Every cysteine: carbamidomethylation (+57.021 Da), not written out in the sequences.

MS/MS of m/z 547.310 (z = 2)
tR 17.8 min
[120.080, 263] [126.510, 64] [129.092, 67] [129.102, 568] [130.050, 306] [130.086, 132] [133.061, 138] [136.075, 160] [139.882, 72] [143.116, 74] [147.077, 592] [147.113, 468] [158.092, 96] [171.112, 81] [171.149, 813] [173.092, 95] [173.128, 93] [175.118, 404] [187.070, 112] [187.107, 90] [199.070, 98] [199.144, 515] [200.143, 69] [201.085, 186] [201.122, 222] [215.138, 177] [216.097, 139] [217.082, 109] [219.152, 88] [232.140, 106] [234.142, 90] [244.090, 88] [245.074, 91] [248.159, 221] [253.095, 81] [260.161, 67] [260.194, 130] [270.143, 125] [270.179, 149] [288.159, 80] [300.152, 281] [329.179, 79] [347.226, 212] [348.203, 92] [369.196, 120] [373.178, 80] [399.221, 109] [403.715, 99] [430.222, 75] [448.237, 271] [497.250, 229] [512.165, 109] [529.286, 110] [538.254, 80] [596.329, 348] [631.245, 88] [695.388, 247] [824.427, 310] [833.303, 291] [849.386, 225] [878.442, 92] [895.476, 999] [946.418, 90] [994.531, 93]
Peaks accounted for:
- 143.116: internal VA-CO
- 158.092: y1-NH3
- 171.112: internal VA
- 171.149: a2
- 173.092: internal AE-CO
- 175.118: y1
- 199.144: b2
- 201.085: internal AE
- 232.140: y2
- 270.179: b3
- 300.152: internal VAE
- 348.203: y6(2+)
- 369.196: y3
- 399.221: b4
- 403.715: y7-H2O(2+)
- 448.237: y8(2+)
- 497.250: y4
- 596.329: y5
- 695.388: y6
- 824.427: y7
- 878.442: y8-NH3
- 895.476: y8
- 994.531: y9
Call: VVAEVVQHGR, 0.99
PTMs: none | Share of listed intensity explained: 47% | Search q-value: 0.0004

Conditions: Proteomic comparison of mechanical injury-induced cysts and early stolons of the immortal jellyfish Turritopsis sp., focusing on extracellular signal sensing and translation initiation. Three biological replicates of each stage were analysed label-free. Recorded for this sample: organism: Turritopsis sp; material: early stolon; treatment: mechanical injury. Peptides were produced with trypsin as the protease. Instrument = LTQ Orbitrap; fragmentation = HCD.